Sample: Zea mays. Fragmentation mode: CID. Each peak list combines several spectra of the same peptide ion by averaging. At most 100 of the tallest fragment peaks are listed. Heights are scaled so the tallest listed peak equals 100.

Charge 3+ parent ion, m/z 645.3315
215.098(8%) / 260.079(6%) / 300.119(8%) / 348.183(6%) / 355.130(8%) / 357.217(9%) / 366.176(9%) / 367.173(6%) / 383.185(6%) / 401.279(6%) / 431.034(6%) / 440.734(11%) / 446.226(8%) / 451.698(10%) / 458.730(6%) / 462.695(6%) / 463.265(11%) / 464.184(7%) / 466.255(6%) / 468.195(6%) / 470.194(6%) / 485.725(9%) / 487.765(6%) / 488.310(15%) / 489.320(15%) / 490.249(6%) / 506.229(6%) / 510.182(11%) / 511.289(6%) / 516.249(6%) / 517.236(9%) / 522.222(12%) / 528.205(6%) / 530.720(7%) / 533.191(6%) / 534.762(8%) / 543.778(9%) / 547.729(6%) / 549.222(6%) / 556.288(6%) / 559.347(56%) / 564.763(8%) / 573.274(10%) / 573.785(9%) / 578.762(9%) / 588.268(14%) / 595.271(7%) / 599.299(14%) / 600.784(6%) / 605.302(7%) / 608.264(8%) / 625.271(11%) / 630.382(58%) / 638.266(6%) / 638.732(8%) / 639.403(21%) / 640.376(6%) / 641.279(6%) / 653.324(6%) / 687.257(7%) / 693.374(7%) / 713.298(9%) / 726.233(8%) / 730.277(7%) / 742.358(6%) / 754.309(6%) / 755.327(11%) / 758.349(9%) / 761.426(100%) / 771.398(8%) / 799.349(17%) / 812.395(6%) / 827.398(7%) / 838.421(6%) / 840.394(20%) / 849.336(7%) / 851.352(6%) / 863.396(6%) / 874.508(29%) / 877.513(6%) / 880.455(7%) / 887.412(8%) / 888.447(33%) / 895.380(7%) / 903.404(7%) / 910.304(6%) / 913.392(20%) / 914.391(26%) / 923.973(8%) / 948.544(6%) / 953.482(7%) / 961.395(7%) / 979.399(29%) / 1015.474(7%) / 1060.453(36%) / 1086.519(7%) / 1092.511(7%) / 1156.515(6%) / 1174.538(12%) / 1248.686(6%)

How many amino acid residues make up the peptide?
18 residues in total.

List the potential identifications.
SATDSSHINFLMAASILR
How sure: 0.99
Close rivals: nothing close

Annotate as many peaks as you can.
  401.279 y3
  488.310 y4
  506.229 internal NFLM
  511.289 y9^2
  522.222 b10-NH3^2
  530.720 b10^2
  559.347 y5
  578.762 b11-NH3^2
  630.382 y6
  693.374 y12^2
  758.349 b15-H2O^2
  761.426 y7
  771.398 y14-H2O^2
  799.349 b8
  874.508 y8
  888.447 y16^2
  895.380 b9-H2O
  913.392 b9
  923.973 y17^2
  1060.453 b10
  1156.515 b11-NH3
  1248.686 y11

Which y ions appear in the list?
y3, y4, y5, y6, y7, y8, y9, y11, y12, y16 and y17.